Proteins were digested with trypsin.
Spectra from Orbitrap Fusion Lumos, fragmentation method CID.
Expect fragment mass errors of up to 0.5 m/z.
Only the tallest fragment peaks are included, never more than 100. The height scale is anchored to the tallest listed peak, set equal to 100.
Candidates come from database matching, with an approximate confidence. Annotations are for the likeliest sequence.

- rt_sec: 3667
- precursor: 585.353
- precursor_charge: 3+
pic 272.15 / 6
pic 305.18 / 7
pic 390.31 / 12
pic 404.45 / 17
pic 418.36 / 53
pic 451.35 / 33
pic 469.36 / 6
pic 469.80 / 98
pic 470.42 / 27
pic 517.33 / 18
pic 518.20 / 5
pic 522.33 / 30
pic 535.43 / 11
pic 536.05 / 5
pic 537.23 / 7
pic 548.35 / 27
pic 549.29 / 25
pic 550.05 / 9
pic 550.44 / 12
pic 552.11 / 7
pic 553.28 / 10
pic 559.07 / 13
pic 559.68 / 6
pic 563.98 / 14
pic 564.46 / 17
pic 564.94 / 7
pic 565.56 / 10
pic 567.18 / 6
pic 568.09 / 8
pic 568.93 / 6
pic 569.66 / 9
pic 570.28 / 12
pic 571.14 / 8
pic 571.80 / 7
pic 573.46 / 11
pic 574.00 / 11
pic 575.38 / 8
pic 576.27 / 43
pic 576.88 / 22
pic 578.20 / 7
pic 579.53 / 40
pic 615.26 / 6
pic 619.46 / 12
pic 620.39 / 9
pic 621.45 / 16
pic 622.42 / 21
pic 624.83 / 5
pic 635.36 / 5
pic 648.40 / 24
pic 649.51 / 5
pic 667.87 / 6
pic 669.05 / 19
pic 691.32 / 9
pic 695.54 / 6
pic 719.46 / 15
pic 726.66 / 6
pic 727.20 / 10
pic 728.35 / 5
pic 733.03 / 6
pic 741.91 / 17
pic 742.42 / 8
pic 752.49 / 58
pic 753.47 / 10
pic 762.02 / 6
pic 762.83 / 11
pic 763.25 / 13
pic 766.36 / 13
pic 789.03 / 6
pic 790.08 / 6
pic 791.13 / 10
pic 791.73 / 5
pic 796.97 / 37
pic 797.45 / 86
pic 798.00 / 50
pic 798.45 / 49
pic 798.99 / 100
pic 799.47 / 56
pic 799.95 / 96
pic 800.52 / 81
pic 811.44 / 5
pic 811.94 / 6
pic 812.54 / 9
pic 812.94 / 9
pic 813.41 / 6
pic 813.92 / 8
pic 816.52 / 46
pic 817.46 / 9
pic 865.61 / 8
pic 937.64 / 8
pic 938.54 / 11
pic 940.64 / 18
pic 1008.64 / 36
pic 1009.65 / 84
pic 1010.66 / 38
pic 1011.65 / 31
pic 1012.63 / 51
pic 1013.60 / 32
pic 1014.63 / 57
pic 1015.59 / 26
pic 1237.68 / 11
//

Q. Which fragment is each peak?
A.
y2	272.15
a1	390.31
b1	418.36
y5^2	469.80
b2	517.33
b2 isotope	518.20
prec-H2O^3	579.53
y8^2	619.46
b6^2	624.83
y9^2	669.05
b8^2	741.91
b5	816.52
b5 isotope	817.46
y5	938.54
y8	1237.68

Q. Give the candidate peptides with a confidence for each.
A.
#1 (tmtpro)-LVPSDK(tmtpro)FSPR, probability 0.98

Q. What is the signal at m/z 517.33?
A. Ion b2 is the peak at m/z 517.33: the first 2 residues (LV), charge 1+.